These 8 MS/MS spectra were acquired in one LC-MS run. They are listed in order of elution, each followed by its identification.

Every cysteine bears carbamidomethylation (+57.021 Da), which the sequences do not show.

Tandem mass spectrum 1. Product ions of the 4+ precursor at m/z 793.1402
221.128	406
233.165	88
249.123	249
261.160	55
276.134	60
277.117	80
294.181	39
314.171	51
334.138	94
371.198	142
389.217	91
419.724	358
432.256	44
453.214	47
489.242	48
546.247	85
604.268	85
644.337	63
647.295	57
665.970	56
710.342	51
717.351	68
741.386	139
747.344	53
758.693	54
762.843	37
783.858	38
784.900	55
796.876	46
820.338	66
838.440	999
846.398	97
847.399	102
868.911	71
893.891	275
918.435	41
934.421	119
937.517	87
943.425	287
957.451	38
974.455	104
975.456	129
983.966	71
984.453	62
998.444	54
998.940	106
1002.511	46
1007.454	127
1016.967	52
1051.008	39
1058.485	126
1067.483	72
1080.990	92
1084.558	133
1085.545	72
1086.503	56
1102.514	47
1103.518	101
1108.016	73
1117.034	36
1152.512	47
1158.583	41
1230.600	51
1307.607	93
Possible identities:
1) TFMGSVSEYCIHHATTPITVVPPPDREK | 90%
Assignments:
221.128	406	a2
233.165	88	unknown
249.123	249	b2
261.160	55	unknown
276.134	60	unknown
277.117	80	unknown
294.181	39	internal-VPP
314.171	51	unknown
334.138	94	unknown
371.198	142	y6²⁺
389.217	91	unknown
419.724	358	y7²⁺
432.256	44	y3
453.214	47	unknown
489.242	48	unknown
546.247	85	unknown
604.268	85	unknown
644.337	63	y5
647.295	57	unknown
665.970	56	unknown
710.342	51	unknown
717.351	68	unknown
741.386	139	y6
747.344	53	unknown
758.693	54	unknown
762.843	37	unknown
783.858	38	unknown
784.900	55	unknown
796.876	46	unknown
820.338	66	unknown
838.440	999	y7
846.398	97	unknown
847.399	102	unknown
868.911	71	unknown
893.891	275	unknown
918.435	41	unknown
934.421	119	unknown
937.517	87	y8
943.425	287	unknown
957.451	38	unknown
974.455	104	unknown
975.456	129	unknown
983.966	71	unknown
984.453	62	unknown
998.444	54	unknown
998.940	106	unknown
1002.511	46	unknown
1007.454	127	unknown
1016.967	52	b18²⁺
1051.008	39	unknown
1058.485	126	b19-H2O²⁺
1067.483	72	b19²⁺
1080.990	92	unknown
1084.558	133	y19²⁺
1085.545	72	unknown
1086.503	56	unknown
1102.514	47	unknown
1103.518	101	unknown
1108.016	73	b20-H2O²⁺
1117.034	36	b20²⁺
1152.512	47	unknown
1158.583	41	unknown
1230.600	51	unknown
1307.607	93	unknown

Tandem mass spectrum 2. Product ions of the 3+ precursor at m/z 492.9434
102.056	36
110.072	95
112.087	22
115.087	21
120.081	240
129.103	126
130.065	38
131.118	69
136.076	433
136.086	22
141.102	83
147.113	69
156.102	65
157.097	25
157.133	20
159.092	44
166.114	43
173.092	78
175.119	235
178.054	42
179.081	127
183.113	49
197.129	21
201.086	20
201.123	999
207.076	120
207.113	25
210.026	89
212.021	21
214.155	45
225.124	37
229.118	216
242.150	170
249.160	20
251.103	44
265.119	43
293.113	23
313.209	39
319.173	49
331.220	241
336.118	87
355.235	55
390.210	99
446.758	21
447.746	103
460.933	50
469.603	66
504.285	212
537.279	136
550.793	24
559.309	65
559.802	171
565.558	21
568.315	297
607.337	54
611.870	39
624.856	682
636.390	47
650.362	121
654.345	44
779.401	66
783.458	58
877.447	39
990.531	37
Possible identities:
1) DILQLYTAIDRR | 99%
Assignments:
102.056	36	unknown
110.072	95	unknown
112.087	22	R-NH3 immonium
115.087	21	unknown
120.081	240	unknown
129.103	126	unknown
130.065	38	unknown
131.118	69	unknown
136.076	433	Y immonium
136.086	22	unknown
141.102	83	unknown
147.113	69	unknown
156.102	65	unknown
157.097	25	unknown
157.133	20	unknown
159.092	44	unknown
166.114	43	y2²⁺
173.092	78	internal-TA
175.119	235	y1
178.054	42	unknown
179.081	127	unknown
183.113	49	unknown
197.129	21	unknown
201.086	20	unknown
201.123	999	a2
207.076	120	unknown
207.113	25	unknown
210.026	89	unknown
212.021	21	unknown
214.155	45	internal-LQ-CO
225.124	37	unknown
229.118	216	b2
242.150	170	internal-LQ
249.160	20	unknown
251.103	44	unknown
265.119	43	internal-YT
293.113	23	unknown
313.209	39	y2-H2O
319.173	49	unknown
331.220	241	y2
336.118	87	unknown
355.235	55	internal-ILQ
390.210	99	unknown
446.758	21	unknown
447.746	103	y7²⁺
460.933	50	unknown
469.603	66	unknown
504.285	212	y8²⁺
537.279	136	unknown
550.793	24	unknown
559.309	65	y9-H2O²⁺
559.802	171	y9-NH3²⁺
565.558	21	unknown
568.315	297	y9²⁺
607.337	54	unknown
611.870	39	unknown
624.856	682	y10²⁺
636.390	47	unknown
650.362	121	unknown
654.345	44	unknown
779.401	66	unknown
783.458	58	unknown
877.447	39	y7-NH3
990.531	37	y8-NH3

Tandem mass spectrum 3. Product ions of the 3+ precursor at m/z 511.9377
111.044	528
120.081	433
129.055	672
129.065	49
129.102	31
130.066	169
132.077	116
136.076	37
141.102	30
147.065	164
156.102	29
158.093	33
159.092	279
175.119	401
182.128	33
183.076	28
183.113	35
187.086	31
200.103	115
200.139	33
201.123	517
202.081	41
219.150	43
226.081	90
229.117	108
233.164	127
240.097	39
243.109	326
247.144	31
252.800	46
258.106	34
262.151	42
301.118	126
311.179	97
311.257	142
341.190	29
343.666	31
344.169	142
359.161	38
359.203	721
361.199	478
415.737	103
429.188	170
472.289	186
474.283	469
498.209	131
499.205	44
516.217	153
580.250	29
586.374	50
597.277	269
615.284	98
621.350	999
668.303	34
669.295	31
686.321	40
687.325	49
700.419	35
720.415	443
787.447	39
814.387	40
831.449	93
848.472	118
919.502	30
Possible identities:
1) NQWSVAQVFIWR | 99%
Assignments:
111.044	528	unknown
120.081	433	F immonium
129.055	672	unknown
129.065	49	unknown
129.102	31	unknown
130.066	169	unknown
132.077	116	unknown
136.076	37	unknown
141.102	30	unknown
147.065	164	unknown
156.102	29	unknown
158.093	33	y1-NH3
159.092	279	W immonium
175.119	401	y1
182.128	33	unknown
183.076	28	unknown
183.113	35	unknown
187.086	31	unknown
200.103	115	internal-AQ
200.139	33	unknown
201.123	517	unknown
202.081	41	unknown
219.150	43	internal-VF-CO
226.081	90	b2-NH3
229.117	108	unknown
233.164	127	unknown
240.097	39	unknown
243.109	326	b2
247.144	31	internal-VF
252.800	46	unknown
258.106	34	unknown
262.151	42	unknown
301.118	126	unknown
311.179	97	y4²⁺
311.257	142	unknown
341.190	29	unknown
343.666	31	unknown
344.169	142	y2-NH3
359.161	38	unknown
359.203	721	unknown
361.199	478	y2
415.737	103	unknown
429.188	170	b3
472.289	186	unknown
474.283	469	y3
498.209	131	b4-H2O
499.205	44	unknown
516.217	153	b4
580.250	29	unknown
586.374	50	unknown
597.277	269	b5-H2O
615.284	98	b5
621.350	999	y4
668.303	34	b6-H2O
669.295	31	b6-NH3
686.321	40	b6
687.325	49	unknown
700.419	35	unknown
720.415	443	y5
787.447	39	unknown
814.387	40	b7
831.449	93	y6-NH3
848.472	118	y6
919.502	30	y7

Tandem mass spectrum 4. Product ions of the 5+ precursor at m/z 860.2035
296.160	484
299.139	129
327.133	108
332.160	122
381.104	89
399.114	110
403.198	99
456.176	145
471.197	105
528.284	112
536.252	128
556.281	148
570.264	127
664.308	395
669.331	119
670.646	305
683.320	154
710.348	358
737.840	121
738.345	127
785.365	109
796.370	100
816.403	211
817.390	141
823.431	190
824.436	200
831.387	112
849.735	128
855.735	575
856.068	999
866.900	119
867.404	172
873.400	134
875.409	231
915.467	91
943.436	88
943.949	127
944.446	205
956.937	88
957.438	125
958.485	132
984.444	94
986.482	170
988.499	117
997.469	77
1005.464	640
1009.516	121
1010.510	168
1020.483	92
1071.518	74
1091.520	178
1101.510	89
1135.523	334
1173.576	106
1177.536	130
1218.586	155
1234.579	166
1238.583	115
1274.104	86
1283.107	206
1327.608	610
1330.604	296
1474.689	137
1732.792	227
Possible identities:
1) GNDEVFVVHAFDPYAAPPTPYPYGFAFPEDWEQHMKK | 90%
Assignments:
296.160	484	internal-PPT
299.139	129	unknown
327.133	108	unknown
332.160	122	internal-PYA
381.104	89	unknown
399.114	110	b4-NH3
403.198	99	internal-PYAA
456.176	145	unknown
471.197	105	internal-HAFD
528.284	112	unknown
536.252	128	internal-PYGFA
556.281	148	unknown
570.264	127	unknown
664.308	395	y10²⁺
669.331	119	unknown
670.646	305	y16³⁺
683.320	154	internal-PYGFAF
710.348	358	unknown
737.840	121	y11²⁺
738.345	127	y11²⁺ 13C
785.365	109	unknown
796.370	100	unknown
816.403	211	unknown
817.390	141	unknown
823.431	190	unknown
824.436	200	unknown
831.387	112	b15²⁺
849.735	128	unknown
855.735	575	y21³⁺
856.068	999	y21³⁺ 13C
866.900	119	b16²⁺
867.404	172	b16²⁺ 13C
873.400	134	unknown
875.409	231	y14²⁺
915.467	91	unknown
943.436	88	unknown
943.949	127	unknown
944.446	205	unknown
956.937	88	y15²⁺
957.438	125	y24³⁺
958.485	132	unknown
984.444	94	unknown
986.482	170	y7
988.499	117	unknown
997.469	77	b9
1005.464	640	y16²⁺
1009.516	121	unknown
1010.510	168	unknown
1020.483	92	unknown
1071.518	74	unknown
1091.520	178	unknown
1101.510	89	y8
1135.523	334	y18²⁺
1173.576	106	unknown
1177.536	130	y19-NH3²⁺
1218.586	155	unknown
1234.579	166	y20²⁺
1238.583	115	unknown
1274.104	86	y21-H2O²⁺
1283.107	206	y21²⁺
1327.608	610	y10
1330.604	296	b12
1474.689	137	y11
1732.792	227	b16

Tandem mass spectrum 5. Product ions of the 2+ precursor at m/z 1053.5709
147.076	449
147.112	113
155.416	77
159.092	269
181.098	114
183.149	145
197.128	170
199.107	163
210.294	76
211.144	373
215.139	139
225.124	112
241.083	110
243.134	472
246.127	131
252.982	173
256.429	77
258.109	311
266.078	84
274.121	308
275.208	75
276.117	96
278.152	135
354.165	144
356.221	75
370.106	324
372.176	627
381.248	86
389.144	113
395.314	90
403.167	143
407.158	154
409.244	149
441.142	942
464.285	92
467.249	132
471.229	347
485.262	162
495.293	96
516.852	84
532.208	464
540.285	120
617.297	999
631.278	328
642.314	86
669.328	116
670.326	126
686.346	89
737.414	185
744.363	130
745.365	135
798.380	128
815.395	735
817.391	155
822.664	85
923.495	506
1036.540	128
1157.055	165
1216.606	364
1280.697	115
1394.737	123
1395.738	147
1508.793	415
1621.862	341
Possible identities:
1) ELEILNNMLIWLEGYKK | 99%
Assignments:
147.076	449	unknown
147.112	113	y1
155.416	77	unknown
159.092	269	W immonium
181.098	114	unknown
183.149	145	unknown
197.128	170	unknown
199.107	163	unknown
210.294	76	unknown
211.144	373	unknown
215.139	139	a2
225.124	112	b2-H2O
241.083	110	unknown
243.134	472	b2
246.127	131	unknown
252.982	173	unknown
256.429	77	unknown
258.109	311	unknown
266.078	84	unknown
274.121	308	unknown
275.208	75	y2
276.117	96	unknown
278.152	135	unknown
354.165	144	b3-H2O
356.221	75	unknown
370.106	324	unknown
372.176	627	b3
381.248	86	unknown
389.144	113	unknown
395.314	90	unknown
403.167	143	unknown
407.158	154	unknown
409.244	149	unknown
441.142	942	unknown
464.285	92	unknown
467.249	132	b4-H2O
471.229	347	unknown
485.262	162	b4
495.293	96	y4
516.852	84	unknown
532.208	464	unknown
540.285	120	unknown
617.297	999	unknown
631.278	328	unknown
642.314	86	unknown
669.328	116	unknown
670.326	126	unknown
686.346	89	unknown
737.414	185	y6
744.363	130	unknown
745.365	135	unknown
798.380	128	unknown
815.395	735	unknown
817.391	155	unknown
822.664	85	unknown
923.495	506	y7
1036.540	128	unknown
1157.055	165	unknown
1216.606	364	unknown
1280.697	115	y10
1394.737	123	y11
1395.738	147	y11 13C
1508.793	415	y12
1621.862	341	y13

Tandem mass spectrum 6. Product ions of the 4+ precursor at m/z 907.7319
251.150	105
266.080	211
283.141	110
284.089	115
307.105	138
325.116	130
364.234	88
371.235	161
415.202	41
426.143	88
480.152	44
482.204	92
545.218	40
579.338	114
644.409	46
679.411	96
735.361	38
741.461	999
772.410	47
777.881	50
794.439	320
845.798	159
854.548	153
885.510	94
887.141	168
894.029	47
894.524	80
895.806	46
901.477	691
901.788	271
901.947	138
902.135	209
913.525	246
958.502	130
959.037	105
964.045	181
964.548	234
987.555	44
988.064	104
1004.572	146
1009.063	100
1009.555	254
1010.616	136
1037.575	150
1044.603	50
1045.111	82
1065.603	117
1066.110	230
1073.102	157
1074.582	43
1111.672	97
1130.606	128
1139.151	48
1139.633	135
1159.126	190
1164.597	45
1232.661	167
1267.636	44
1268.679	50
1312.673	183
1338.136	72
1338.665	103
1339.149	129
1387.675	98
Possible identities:
1) LHLTTIDPICFGDAFTGVERCITGVLPTLAALR | 99%
Assignments:
251.150	105	b2
266.080	211	unknown
283.141	110	unknown
284.089	115	unknown
307.105	138	unknown
325.116	130	unknown
364.234	88	b3
371.235	161	y7²⁺
415.202	41	unknown
426.143	88	unknown
480.152	44	internal-CFGD
482.204	92	unknown
545.218	40	unknown
579.338	114	unknown
644.409	46	y6
679.411	96	b6
735.361	38	unknown
741.461	999	y7
772.410	47	unknown
777.881	50	b14²⁺
794.439	320	b7
845.798	159	unknown
854.548	153	y8
885.510	94	unknown
887.141	168	unknown
894.029	47	unknown
894.524	80	unknown
895.806	46	unknown
901.477	691	unknown
901.788	271	unknown
901.947	138	b16²⁺
902.135	209	unknown
913.525	246	y17²⁺
958.502	130	unknown
959.037	105	unknown
964.045	181	y18²⁺
964.548	234	y18²⁺ 13C
987.555	44	unknown
988.064	104	unknown
1004.572	146	b9
1009.063	100	unknown
1009.555	254	unknown
1010.616	136	y10
1037.575	150	y19²⁺
1044.603	50	unknown
1045.111	82	unknown
1065.603	117	unknown
1066.110	230	unknown
1073.102	157	y20²⁺
1074.582	43	unknown
1111.672	97	y11
1130.606	128	y21²⁺
1139.151	48	unknown
1139.633	135	unknown
1159.126	190	y22²⁺
1164.597	45	b10
1232.661	167	y23²⁺
1267.636	44	unknown
1268.679	50	unknown
1312.673	183	y24²⁺
1338.136	72	b24²⁺
1338.665	103	unknown
1339.149	129	unknown
1387.675	98	b25²⁺

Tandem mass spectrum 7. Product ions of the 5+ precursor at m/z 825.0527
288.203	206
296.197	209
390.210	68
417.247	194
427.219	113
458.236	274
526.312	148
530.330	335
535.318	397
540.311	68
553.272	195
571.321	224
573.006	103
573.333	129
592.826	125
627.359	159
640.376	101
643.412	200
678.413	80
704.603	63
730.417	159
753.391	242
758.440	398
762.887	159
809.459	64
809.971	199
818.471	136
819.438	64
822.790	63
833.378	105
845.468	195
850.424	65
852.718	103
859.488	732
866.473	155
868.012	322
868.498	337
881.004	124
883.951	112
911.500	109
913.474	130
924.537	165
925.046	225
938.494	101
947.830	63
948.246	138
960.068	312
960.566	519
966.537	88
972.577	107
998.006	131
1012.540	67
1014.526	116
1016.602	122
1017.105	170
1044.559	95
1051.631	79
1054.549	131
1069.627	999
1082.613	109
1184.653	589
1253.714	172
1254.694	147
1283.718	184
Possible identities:
1) DLLEDKLANKIPVVSVIAIMGTTEESAVDPLTDILELR | 90%
Assignments:
288.203	206	y2
296.197	209	internal-PVV
390.210	68	unknown
417.247	194	y3
427.219	113	internal-DPLT
458.236	274	unknown
526.312	148	y9-H2O²⁺
530.330	335	y4
535.318	397	y9²⁺
540.311	68	unknown
553.272	195	unknown
571.321	224	unknown
573.006	103	unknown
573.333	129	unknown
592.826	125	y10²⁺
627.359	159	b11²⁺
640.376	101	b18³⁺
643.412	200	y5
678.413	80	unknown
704.603	63	unknown
730.417	159	unknown
753.391	242	unknown
758.440	398	y6
762.887	159	unknown
809.459	64	b15-H2O²⁺
809.971	199	b15-NH3²⁺
818.471	136	b15²⁺
819.438	64	unknown
822.790	63	unknown
833.378	105	unknown
845.468	195	unknown
850.424	65	unknown
852.718	103	unknown
859.488	732	y7
866.473	155	unknown
868.012	322	b16²⁺
868.498	337	unknown
881.004	124	unknown
883.951	112	unknown
911.500	109	unknown
913.474	130	unknown
924.537	165	b17²⁺
925.046	225	b17²⁺ 13C
938.494	101	unknown
947.830	63	unknown
948.246	138	unknown
960.068	312	b18²⁺
960.566	519	b18²⁺ 13C
966.537	88	unknown
972.577	107	y8
998.006	131	unknown
1012.540	67	b9
1014.526	116	unknown
1016.602	122	b19²⁺
1017.105	170	b19²⁺ 13C
1044.559	95	unknown
1051.631	79	y9-H2O
1054.549	131	unknown
1069.627	999	y9
1082.613	109	unknown
1184.653	589	y10
1253.714	172	b11
1254.694	147	unknown
1283.718	184	y11

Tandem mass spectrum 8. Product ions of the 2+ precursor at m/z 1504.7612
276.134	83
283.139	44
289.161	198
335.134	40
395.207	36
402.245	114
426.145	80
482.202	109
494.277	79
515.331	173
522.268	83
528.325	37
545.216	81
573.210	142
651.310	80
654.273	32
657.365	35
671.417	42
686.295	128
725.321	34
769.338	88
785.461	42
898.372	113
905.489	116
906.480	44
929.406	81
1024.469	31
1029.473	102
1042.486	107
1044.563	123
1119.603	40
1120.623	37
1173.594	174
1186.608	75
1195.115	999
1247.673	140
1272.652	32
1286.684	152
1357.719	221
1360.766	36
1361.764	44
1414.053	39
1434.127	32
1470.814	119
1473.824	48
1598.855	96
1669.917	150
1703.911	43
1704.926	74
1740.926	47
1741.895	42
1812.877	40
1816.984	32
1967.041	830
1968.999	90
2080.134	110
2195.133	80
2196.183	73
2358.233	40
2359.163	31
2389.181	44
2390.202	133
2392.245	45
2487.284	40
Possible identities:
1) GFAFVEYDLPEAAQLALEQMNGVLLGGR | 99%
Assignments:
276.134	83	b3
283.139	44	unknown
289.161	198	y3
335.134	40	unknown
395.207	36	unknown
402.245	114	y4
426.145	80	unknown
482.202	109	unknown
494.277	79	a5
515.331	173	y5
522.268	83	b5
528.325	37	unknown
545.216	81	unknown
573.210	142	unknown
651.310	80	b6
654.273	32	unknown
657.365	35	unknown
671.417	42	y7
686.295	128	unknown
725.321	34	unknown
769.338	88	unknown
785.461	42	y8
898.372	113	unknown
905.489	116	unknown
906.480	44	unknown
929.406	81	b8
1024.469	31	b9-H2O
1029.473	102	unknown
1042.486	107	b9
1044.563	123	y10
1119.603	40	unknown
1120.623	37	unknown
1173.594	174	y11
1186.608	75	unknown
1195.115	999	unknown
1247.673	140	unknown
1272.652	32	unknown
1286.684	152	y12
1357.719	221	y13
1360.766	36	unknown
1361.764	44	unknown
1414.053	39	unknown
1434.127	32	unknown
1470.814	119	y14
1473.824	48	unknown
1598.855	96	y15
1669.917	150	y16
1703.911	43	unknown
1704.926	74	unknown
1740.926	47	y17
1741.895	42	unknown
1812.877	40	unknown
1816.984	32	unknown
1967.041	830	y19
1968.999	90	unknown
2080.134	110	y20
2195.133	80	y21
2196.183	73	unknown
2358.233	40	y22
2359.163	31	unknown
2389.181	44	unknown
2390.202	133	unknown
2392.245	45	unknown
2487.284	40	y23

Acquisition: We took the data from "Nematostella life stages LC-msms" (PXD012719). The sample comes from Nematostella vectensis. Enzyme: trypsin. These are HCD spectra acquired on Q Exactive.